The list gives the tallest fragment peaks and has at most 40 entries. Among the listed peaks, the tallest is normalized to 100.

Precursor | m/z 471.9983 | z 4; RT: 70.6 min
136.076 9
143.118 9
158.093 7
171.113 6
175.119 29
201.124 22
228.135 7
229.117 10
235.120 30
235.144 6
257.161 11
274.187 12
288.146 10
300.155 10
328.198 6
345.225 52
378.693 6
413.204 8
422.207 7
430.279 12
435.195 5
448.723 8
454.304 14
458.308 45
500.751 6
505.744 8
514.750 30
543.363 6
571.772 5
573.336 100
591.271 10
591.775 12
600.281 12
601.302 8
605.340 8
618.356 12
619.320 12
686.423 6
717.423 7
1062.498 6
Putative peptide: HPAELAHSANNGLDIAVR
Confidence: 0.99
PTMs: none
Theoretical neutral mass: 1883.9602 Da
Mass error: +2.1 ppm
Bond coverage: 13 of 17
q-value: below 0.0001
Observed mass: 1883.964 Da
Interpreted peaks:
y1 175.119
y2 274.187
y3 345.225
y4 458.308
y5 573.336
y6 686.423
b2 235.120
b4 435.195
b6 619.320
b7^2+ 378.693
b8^2+ 422.207
b10^2+ 514.750
b11^2+ 571.772
b12^2+ 600.281
y1-NH3 158.093
y2-NH3 257.161
y3-NH3 328.198
b3-H2O 288.146
b8-H2O^2+ 413.204
b9-H2O^2+ 448.723
b10-H2O^2+ 505.744
b12-H2O^2+ 591.271
b12-NH3^2+ 591.775
int(GL-CO) 143.118
int(GL) 171.113
int(LD-CO) 201.124
int(LD) 229.117
int(DIA) 300.155

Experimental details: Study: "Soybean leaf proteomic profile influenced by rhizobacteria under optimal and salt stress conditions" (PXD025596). Sample species: Glycine max. Soybean seeds were inoculated with the rhizobacteria Rhizobium sp. SL42, Hydrogenophaga sp. SL48, or both, with or without Bradyrhizobium japonicum, and grown under optimal or 150 mM NaCl conditions. Leaf proteomes were compared between inoculated and control plants to study growth promotion and salt stress responses. Sample details: material: leaf; setting: growth chamber, vermiculite; time: 28 days after planting. Peptides were produced with trypsin as the protease. Acquisition was done on Q Exactive HF.